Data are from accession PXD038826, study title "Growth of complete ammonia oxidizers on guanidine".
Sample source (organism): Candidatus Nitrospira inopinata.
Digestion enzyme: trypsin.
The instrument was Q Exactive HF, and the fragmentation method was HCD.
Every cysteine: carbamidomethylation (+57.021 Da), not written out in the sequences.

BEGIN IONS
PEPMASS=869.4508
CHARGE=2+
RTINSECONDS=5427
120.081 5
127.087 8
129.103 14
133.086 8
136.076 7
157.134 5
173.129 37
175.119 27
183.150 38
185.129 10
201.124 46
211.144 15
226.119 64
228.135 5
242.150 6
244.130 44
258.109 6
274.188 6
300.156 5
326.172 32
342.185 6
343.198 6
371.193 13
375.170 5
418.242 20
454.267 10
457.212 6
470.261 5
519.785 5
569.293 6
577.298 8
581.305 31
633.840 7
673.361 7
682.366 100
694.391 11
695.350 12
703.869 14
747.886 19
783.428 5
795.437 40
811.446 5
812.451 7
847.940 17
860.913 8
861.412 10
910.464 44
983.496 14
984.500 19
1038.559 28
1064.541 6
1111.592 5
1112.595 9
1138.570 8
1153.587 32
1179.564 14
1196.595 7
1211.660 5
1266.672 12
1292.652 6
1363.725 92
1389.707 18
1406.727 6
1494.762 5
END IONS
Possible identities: unidentified
Observed mass: 1736.887 Da